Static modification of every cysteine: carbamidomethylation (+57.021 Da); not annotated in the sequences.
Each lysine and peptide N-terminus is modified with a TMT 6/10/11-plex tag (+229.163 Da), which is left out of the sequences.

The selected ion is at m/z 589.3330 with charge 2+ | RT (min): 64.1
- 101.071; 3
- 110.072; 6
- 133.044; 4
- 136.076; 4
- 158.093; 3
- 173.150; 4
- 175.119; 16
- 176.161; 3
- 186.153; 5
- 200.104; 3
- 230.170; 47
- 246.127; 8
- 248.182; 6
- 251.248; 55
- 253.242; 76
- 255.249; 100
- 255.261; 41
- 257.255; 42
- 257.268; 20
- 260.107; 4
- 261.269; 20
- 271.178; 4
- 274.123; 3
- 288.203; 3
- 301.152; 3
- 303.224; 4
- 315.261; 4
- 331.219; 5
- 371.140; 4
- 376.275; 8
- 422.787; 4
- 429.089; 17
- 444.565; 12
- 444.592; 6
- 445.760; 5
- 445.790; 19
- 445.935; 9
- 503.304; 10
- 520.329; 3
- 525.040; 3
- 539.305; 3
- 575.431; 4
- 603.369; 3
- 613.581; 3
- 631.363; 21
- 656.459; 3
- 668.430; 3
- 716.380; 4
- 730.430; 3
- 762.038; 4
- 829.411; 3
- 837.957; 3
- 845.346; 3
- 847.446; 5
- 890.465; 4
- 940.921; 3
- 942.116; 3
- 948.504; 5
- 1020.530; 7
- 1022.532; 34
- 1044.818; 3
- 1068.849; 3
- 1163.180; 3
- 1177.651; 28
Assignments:
mz,ion
175.119,y1
288.203,y2
847.446,y7
331.219,b1
503.304,b3
631.363,b4
730.430,b5
890.465,b6
158.093,y1-17
271.178,y2-17
303.224,a1
603.369,a4
1177.651,prec
101.071,immonium Q
133.044,immonium C(cam)
230.170,intact tag
Peptide call: TTAQVCLR (confidence 90%)
Monoisotopic mass: 1176.6488 Da | Share of listed intensity explained: 22% | Cleavages seen: 6 of 7 | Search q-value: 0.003 | Protein match: Aldo-keto reductase family 1 member D1 (A0A3Q2CBN5) | Species: Cyprinodon variegatus | Neutral mass: 1176.651 Da | Order taken from the database: T2-A3

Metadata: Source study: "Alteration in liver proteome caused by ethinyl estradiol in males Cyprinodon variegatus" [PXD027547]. The sample was prepared from Cyprinodon variegatus. Sample details: run type: fraction series; material: liver; sex: male; TMT mix: 5 ethinyl estradiol 100 ng/L pools and 5 solvent control (DMSO) pools; time: 7 days exposure. Peptides were produced with trypsin as the protease. The instrument was LTQ Orbitrap Elite.